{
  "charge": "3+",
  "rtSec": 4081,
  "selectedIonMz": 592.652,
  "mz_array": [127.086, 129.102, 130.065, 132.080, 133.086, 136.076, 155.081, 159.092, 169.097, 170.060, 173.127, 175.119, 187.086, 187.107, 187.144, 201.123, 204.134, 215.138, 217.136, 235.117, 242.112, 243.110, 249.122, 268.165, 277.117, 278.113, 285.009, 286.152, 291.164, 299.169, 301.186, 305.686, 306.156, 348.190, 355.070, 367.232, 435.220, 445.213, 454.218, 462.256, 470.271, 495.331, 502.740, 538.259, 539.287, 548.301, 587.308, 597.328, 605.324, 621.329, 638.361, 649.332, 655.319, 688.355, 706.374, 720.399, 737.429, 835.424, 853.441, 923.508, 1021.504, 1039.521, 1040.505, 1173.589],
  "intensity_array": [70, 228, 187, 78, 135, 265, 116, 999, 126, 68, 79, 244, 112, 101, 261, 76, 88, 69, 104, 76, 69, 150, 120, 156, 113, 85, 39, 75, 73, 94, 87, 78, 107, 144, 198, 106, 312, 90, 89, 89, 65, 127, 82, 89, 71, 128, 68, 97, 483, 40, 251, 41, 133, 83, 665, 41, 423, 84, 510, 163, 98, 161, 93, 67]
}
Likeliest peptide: NQKPAVVWFTGLSGSGK, firm
Elemental formula: C81H126N22O23
Intensity explained: 62%
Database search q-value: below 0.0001
Protein match: Multifunctional fusion protein (cysC, A1BAB6)
Protein's organism: Paracoccus denitrificans
Observed mass: 1774.934 Da
Order not fixed by the main ion series: N1-Q2, K3-A5, G16-K17
Interpreted peaks:
204.134: y2
291.164: y3
348.190: y4
435.220: y5
548.301: y6
605.324: y7
706.374: y8
853.441: y9
1039.521: y10
243.110: b2
539.287: b5
638.361: b6
737.429: b7
923.508: b8
462.256: b8^2
129.102: y1-H2O
187.107: y2-NH3
587.308: y7-H2O
688.355: y8-H2O
835.424: y9-H2O
1021.504: y10-H2O
621.329: b6-NH3
720.399: b7-NH3
169.097: internal PA
173.127: internal LS-CO
201.123: internal LS
249.122: internal FT
268.165: internal PAV
367.232: internal PAVV
159.092: W immonium

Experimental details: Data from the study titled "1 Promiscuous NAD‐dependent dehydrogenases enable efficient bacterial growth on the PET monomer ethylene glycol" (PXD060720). The sample was sourced from Paracoccus denitrificans SD1. Experimental condition: material: cells. Cleavage enzyme: trypsin. Note that the data were acquired on Orbitrap Exploris 480 with HCD fragmentation.